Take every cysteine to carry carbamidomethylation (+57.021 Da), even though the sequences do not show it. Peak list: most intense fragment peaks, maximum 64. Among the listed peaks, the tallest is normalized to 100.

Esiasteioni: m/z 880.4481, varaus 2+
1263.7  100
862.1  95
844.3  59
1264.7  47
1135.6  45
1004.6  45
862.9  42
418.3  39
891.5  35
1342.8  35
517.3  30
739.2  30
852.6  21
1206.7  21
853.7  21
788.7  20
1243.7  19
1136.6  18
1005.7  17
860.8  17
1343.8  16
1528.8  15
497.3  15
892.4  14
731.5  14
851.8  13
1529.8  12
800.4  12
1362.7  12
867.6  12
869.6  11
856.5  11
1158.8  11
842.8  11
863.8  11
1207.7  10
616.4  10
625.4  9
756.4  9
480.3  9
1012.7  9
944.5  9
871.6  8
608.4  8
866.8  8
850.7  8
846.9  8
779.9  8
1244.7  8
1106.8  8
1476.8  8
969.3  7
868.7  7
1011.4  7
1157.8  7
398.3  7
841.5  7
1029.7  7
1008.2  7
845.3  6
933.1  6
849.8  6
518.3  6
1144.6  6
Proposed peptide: ALVNVGAMLCDVVWGR, probability 0.99
Modified residues: only the fixed ones; Molecular formula: C77H126N22O21S2; Monoisotopic mass: 1758.8909 Da; Precursor error: -5.3 ppm; Intensity explained: 64%; Cleavages seen: 13 of 15; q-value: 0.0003; Organism: Chlamydomonas reinhardtii; Neutral mass: 1758.882 Da
Peak identities:
ion	m/z
b4+	398.3
y3+	418.3
b5-NH3+	480.3
b5+	497.3
y4+	517.3
y4+ isotope	518.3
b7-NH3+	608.4
y5+	616.4
b7+	625.4
y6+	731.5
y13++	739.2
b8+	756.4
y14++	788.7
a9+	841.5
b9-NH3+	852.6
b9+	869.6
prec-H2O++	871.6
y7+	891.5
y7+ isotope	892.4
y8+	1004.6
y8+ isotope	1005.7
b10+	1029.7
y9+	1135.6
y9+ isotope	1136.6
b11+	1144.6
y10+	1206.7
y10+ isotope	1207.7
b12+	1243.7
b12+ isotope	1244.7
y11+	1263.7
y11+ isotope	1264.7
b13+	1342.8
b13+ isotope	1343.8
y12+	1362.7
y13+	1476.8
b14+	1528.8
b14+ isotope	1529.8

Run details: The material is from Chlamydomonas reinhardtii. Experimental condition: run type: fraction series; strain: UTEX 2337 (cell wall-less); material: whole cells; extract: nuclear extract (CelLytic PN kit); method: size exclusion fractionation (BioSep-SEC-s4000), Orbitrap Fusion; fraction: 34. Protease for the digest: trypsin. Low-resolution MS/MS; allow 0.5 m/z on fragment masses.